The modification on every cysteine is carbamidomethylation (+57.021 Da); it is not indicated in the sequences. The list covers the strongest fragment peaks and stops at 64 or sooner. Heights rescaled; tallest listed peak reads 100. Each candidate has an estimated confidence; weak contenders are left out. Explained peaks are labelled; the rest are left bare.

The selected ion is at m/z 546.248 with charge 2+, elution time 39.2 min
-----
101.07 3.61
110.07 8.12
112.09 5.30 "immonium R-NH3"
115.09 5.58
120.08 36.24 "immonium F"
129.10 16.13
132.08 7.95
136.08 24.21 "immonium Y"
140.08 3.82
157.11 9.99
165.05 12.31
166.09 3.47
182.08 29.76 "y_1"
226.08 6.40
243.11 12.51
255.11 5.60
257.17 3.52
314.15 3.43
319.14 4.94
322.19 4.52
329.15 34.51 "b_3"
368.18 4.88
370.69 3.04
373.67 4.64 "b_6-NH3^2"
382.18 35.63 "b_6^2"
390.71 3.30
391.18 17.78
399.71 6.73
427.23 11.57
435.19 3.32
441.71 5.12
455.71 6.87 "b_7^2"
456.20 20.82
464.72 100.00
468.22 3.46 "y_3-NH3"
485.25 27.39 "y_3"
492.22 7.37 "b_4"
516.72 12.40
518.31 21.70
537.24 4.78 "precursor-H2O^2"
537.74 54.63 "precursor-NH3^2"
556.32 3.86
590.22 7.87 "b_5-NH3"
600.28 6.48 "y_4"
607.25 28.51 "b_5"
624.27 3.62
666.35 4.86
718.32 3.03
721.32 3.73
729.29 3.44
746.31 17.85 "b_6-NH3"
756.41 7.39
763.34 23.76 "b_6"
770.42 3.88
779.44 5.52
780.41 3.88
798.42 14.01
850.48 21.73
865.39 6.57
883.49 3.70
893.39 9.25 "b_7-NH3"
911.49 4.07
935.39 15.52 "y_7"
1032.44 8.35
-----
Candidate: RGDYDRFY - confident, 99%
Formula: C49H66N14O15
Source protein: Heterogeneous nuclear ribonucleoprotein U-like protein 2 (HNRNPUL2, Q1KMD3)
Location: 695-702
Likely interfering peptide: NQAIRNTIY (2+), giving b_2 243.11, b_3 314.15, b_4 427.23, y_5 666.35, y_6 779.44, b_7 798.42, y_7 850.48

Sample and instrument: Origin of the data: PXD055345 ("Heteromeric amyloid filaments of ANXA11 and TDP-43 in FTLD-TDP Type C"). The material is from Homo sapiens. Recorded for this sample: material: prefrontal cortex, sarkosyl-insoluble filament extract; clinical group: FTLD-TDP type C; extract: sarkosyl-insoluble, chymotrypsin digest; fraction: 2. enzyme=chymotrypsin. Mass spectrometer: Q Exactive Plus. Fragmentation method: HCD.